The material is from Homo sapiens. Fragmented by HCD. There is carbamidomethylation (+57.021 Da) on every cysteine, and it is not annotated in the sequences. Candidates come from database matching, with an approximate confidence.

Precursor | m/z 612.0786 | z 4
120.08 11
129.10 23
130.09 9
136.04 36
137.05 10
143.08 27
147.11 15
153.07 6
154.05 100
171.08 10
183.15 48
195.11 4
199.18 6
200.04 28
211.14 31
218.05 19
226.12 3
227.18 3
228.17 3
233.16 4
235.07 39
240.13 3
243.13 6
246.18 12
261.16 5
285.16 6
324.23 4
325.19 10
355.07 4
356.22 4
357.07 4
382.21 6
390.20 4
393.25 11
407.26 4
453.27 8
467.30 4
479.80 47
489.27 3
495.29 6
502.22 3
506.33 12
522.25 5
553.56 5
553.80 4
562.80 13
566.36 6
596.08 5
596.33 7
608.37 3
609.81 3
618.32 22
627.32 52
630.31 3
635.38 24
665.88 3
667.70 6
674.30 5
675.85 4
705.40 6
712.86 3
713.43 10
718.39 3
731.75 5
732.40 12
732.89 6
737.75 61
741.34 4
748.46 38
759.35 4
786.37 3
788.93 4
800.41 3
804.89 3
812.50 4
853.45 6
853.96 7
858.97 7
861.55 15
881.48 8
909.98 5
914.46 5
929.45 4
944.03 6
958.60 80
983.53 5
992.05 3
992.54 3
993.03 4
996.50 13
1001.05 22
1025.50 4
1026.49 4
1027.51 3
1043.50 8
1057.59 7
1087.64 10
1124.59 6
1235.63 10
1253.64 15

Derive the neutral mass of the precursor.
Subtract 1.00728 from the m/z and multiply the result by 4: 2444.285 Da.

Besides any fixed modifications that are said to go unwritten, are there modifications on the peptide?
Yes. What should be reported: oxidation on M2.

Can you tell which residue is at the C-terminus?
Lysine (K)

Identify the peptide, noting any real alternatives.
SM(ox)PLNGLKEEDKEPLIELFVK
Est. probability: 0.99

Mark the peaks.
120.08 immonium F, 129.10 y1-18, 130.09 y1-17, 147.11 y1, 171.08 b2-64, 228.17 y2-18, 235.07 b2, 246.18 y2, 285.16 internal LNG, 324.23 internal PLI, 325.19 internal PLN, 356.22 internal LIE, 382.21 internal PLNG, 390.20 internal ELF, 393.25 y3, 453.27 internal EPLI, 479.80 y8^2, 489.27 internal ELFV, 495.29 internal PLNGL, 502.22 internal KEED, 506.33 y4, 553.56 y19^4, 566.36 internal PLIEL, 596.08 prec-64^4, 596.33 prec-64^4+i, 608.37 y10^2, 635.38 y5, 665.88 y11^2, 667.70 y17^3, 705.40 y18^3, 713.43 internal PLIELF, 737.75 y19^3, 748.46 y6, 858.97 y14^2, 861.55 y7, 944.03 y16^2, 958.60 y8, 992.05 y17-18^2, 992.54 y17-17^2, 993.03 y17-17^2+i, 1001.05 y17^2, 1057.59 y18^2, 1087.64 y9